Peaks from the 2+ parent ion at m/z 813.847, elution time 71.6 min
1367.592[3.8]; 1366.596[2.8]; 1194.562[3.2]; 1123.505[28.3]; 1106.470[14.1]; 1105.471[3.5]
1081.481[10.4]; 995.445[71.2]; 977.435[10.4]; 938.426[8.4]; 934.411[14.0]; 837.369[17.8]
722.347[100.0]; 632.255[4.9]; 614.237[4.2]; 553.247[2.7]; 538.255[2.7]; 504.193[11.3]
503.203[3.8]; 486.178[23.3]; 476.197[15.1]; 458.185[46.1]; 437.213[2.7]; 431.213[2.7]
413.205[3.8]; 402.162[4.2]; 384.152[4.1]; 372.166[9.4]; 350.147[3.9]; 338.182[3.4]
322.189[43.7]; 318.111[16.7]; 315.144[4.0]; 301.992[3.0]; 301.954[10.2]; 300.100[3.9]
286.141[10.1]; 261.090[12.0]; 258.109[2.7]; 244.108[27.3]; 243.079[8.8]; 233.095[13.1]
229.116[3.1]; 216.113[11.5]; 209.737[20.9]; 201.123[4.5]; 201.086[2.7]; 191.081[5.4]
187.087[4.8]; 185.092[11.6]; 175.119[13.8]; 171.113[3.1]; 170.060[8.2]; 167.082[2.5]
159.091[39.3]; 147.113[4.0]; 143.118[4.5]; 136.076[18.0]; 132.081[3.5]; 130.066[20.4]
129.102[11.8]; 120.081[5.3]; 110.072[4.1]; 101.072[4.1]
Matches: {"EMGWQGTDPSTDFR": "99%"}
Modifications: none | Calculated monoisotopic mass: 1625.6780 Da | Observed mass: 1625.679 Da | Order not shown by the fragments: E1-M2, P9-S10
Ion assignments: 101.072 [Q immonium], 120.081 [F immonium], 159.091 [W immonium], 167.082 [PS-H2O internal], 175.119 [y1], 185.092 [PS internal], 216.113 [GW-CO internal], 233.095 [a2], 243.079 [b2-H2O], 244.108 [GW internal], 261.090 [b2], 286.141 [PST internal], 300.100 [b3-H2O], 315.144 [WQ internal], 318.111 [b3], 322.189 [y2], 372.166 [GWQ internal], 402.162 [QGTD internal], 437.213 [y3], 476.197 [a4], 486.178 [b4-H2O], 504.193 [b4], 538.255 [y4], 553.247 [y10-H2O++], 614.237 [b5-H2O], 632.255 [b5], 722.347 [y6], 837.369 [y7], 938.426 [y8], 977.435 [y9-H2O], 995.445 [y9], 1105.471 [y10-H2O], 1106.470 [y10-NH3], 1123.505 [y10], 1366.596 [y12], 1367.592 [y12 isotope]

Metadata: The biological source of the sample is Arabidopsis thaliana. Experimental condition: strain: Columbia-0; genotype: wild type. Enzyme: trypsin. The instrument in this experiment was Q Exactive HF; ions were fragmented by HCD.